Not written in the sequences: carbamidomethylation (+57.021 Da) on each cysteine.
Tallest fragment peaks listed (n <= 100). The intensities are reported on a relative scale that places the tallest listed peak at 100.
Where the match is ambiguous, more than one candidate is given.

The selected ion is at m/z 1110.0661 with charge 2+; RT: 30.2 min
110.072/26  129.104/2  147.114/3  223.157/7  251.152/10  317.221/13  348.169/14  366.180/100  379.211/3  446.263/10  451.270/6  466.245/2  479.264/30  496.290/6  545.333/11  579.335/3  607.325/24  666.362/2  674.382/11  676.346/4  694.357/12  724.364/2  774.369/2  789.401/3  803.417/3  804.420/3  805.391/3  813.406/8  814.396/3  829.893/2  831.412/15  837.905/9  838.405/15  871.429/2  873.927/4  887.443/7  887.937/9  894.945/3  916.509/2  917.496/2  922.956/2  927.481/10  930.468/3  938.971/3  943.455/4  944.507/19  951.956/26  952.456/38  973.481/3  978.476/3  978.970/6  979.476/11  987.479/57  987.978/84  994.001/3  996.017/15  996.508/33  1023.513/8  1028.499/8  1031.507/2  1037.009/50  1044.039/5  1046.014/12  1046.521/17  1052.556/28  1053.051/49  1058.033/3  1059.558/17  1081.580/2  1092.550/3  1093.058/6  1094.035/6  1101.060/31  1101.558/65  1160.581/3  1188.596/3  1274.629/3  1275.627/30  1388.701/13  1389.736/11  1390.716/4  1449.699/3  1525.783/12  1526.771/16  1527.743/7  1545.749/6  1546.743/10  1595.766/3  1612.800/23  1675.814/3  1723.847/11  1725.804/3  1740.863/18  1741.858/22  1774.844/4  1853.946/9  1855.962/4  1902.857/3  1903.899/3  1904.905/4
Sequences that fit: {"DLHIQSHISENRDEVEAVK": "99%"}
Modifications: none | Calculated mass: 2218.0978 Da | Backbone bonds with an ion: 18 of 18 | Species: Homo sapiens | Order not shown by the fragments: none
Ion assignments: H immonium = 110.07, y1-H2O = 129.10, y1 = 147.11, int(LH-CO) = 223.16, int(LH) = 251.15, y3 = 317.22, b3-H2O = 348.17, b3 = 366.18, int(HIQ) = 379.21, y4 = 446.26, a4 = 451.27, int(HIQS) = 466.25, b4 = 479.26, y5 = 545.33, b5 = 607.33, a6 = 666.36, y6 = 674.38, b6-H2O = 676.35, b6 = 694.36, y7 = 789.40, a7 = 803.42, b7-H2O = 813.41, b7-NH3 = 814.40, b7 = 831.41, b14++ = 837.91, b14++ M+1 = 838.41, b15++ = 887.44, b15++ M+1 = 887.94, a8 = 916.51, y16++ = 927.48, b16-NH3++ = 943.46, b8 = 944.51, b16++ = 951.96, b16++ M+1 = 952.46, b17-H2O++ = 978.48, b17-NH3++ = 978.97, b17-NH3++ M+1 = 979.48, b17++ = 987.48, b17++ M+1 = 987.98, y17++ = 996.02, b18-NH3++ = 1028.50, b18++ = 1037.01, y18-NH3++ = 1044.04, y18++ = 1052.56, y18++ M+1 = 1053.05, y9 = 1059.56, p-H2O++ = 1101.06, p-NH3++ = 1101.56, b10 = 1160.58, y10 = 1188.60, b11 = 1274.63, y11 = 1275.63, y12 = 1388.70, y13 = 1525.78, b13-H2O = 1527.74, b13 = 1545.75, b13 M+1 = 1546.74, y14-NH3 = 1595.77, y14 = 1612.80, y15-NH3 = 1723.85, y15 = 1740.86, y15 M+1 = 1741.86, y16 = 1853.95

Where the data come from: The sample comes from Homo sapiens. The sample was digested using trypsin. Fragmented using HCD.